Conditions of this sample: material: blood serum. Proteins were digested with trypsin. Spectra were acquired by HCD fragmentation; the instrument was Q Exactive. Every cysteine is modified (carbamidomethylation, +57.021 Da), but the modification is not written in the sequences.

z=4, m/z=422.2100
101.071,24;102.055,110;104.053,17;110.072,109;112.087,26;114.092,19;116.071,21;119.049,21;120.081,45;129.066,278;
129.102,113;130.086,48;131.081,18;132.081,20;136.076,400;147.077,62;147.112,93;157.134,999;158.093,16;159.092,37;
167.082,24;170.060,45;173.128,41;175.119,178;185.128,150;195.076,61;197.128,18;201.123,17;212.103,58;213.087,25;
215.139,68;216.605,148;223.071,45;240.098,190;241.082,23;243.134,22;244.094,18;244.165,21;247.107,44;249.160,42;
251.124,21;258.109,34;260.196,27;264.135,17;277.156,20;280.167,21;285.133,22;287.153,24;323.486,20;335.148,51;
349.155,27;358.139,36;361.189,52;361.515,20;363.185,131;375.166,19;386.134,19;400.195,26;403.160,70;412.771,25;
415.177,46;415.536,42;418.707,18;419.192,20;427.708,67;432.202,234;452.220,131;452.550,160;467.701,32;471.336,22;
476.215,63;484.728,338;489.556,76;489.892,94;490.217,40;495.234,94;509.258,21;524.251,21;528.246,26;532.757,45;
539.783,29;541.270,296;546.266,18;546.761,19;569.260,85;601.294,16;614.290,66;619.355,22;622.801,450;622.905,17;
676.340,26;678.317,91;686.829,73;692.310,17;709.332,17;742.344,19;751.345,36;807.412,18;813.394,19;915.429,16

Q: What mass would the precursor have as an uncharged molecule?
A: 1684.811 Da = 4 × (m/z − 1.00728).

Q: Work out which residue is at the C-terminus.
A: Residue: arginine (R).

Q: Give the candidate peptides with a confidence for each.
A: AIEQYLNERHPCR (0.99)

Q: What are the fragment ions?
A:
175.119	y1
335.148	y2
432.202	y3
216.605	y3^2
569.260	y4
285.133	y4^2
363.185	y5^2
427.708	y6^2
484.728	y7^2
323.486	y7^3
541.270	y8^2
622.801	y9^2
415.536	y9^3
686.829	y10^2
751.345	y11^2
185.128	b2
676.340	b11^2
158.093	y1-NH3
415.177	y3-NH3
419.192	y6-NH3^2
476.215	y7-NH3^2
532.757	y8-NH3^2
614.290	y9-NH3^2
678.317	y10-NH3^2
742.344	y11-H2O^2
157.134	a2
215.139	internal IE-CO
240.098	internal EQ-H2O
243.134	internal IE
244.094	internal NE
249.160	internal YL-CO
258.109	internal EQ
277.156	internal YL
400.195	internal NER
101.071	immonium Q
102.055	immonium E
110.072	immonium H
112.087	immonium R-NH3
136.076	immonium Y

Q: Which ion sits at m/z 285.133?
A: The ion y4^2 gives the peak at m/z 285.133; it corresponds to the last 4 residues (HPCR), charge 2+.

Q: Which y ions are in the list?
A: y1, y2, y3, y4, y5, y6, y7, y8, y9, y10 and y11.

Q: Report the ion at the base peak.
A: m/z 157.134 is a2: the first 2 residues (AI), charge 1+, minus CO.

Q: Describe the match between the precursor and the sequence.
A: The expected m/z is 422.2099, making the error +0.3 ppm.